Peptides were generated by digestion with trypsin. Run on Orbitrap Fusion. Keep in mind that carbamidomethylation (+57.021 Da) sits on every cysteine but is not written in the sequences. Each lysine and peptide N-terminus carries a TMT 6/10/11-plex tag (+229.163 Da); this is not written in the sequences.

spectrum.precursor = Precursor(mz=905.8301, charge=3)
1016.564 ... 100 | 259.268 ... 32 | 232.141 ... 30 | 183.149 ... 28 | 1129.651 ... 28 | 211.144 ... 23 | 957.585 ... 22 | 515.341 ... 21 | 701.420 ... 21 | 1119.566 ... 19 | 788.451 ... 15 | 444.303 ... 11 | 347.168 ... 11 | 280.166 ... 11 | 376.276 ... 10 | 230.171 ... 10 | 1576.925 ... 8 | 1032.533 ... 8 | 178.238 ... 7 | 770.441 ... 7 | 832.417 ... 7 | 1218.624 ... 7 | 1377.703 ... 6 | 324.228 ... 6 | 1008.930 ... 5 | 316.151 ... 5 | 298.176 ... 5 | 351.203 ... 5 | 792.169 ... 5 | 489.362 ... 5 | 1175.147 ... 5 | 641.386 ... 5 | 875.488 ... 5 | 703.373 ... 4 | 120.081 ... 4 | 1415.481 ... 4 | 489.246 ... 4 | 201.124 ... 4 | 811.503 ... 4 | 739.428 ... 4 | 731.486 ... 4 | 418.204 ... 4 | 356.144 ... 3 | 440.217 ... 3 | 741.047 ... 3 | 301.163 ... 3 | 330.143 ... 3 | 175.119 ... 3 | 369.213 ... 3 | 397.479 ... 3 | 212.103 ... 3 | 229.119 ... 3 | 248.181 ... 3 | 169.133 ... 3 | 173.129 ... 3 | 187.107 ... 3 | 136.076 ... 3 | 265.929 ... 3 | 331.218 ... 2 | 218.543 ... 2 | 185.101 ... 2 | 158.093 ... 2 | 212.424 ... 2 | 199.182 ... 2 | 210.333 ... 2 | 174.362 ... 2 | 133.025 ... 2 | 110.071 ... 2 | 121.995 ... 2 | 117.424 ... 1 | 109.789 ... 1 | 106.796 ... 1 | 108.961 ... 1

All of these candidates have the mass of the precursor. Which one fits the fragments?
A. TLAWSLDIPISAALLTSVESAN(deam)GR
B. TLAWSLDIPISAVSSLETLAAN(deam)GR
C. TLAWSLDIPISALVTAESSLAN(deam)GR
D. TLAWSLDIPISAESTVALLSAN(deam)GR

The answer is B, TLAWSLDIPISAVSSLETLAAN(deam)GR. Match counts for b and y ions: 12 for A, 17 for B, 12 for C and 12 for D.

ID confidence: 99%
Annotated peaks: 158.093 -> y1-NH3, 173.129 -> int SL-CO, 175.119 -> y1, 183.149 -> int IP-CO, 187.107 -> int VS, 201.124 -> int SL, 211.144 -> int IP, 229.119 -> int LD, 230.171 -> intact tag, 232.141 -> y2, 280.166 -> int PIS-H2O, 298.176 -> int PIS, 316.151 -> int SLD, 324.228 -> int IPI, 330.143 -> y3-NH3, 331.218 -> b1, 347.168 -> y3, 369.213 -> int PISA, 418.204 -> y4, 444.303 -> b2, 489.246 -> y5, 515.341 -> b3, 701.420 -> b4, 703.373 -> y7, 770.441 -> b5-H2O, 788.451 -> b5, 832.417 -> y8, 1016.564 -> b7, 1032.533 -> y10, 1119.566 -> y11, 1129.651 -> b8, 1218.624 -> y12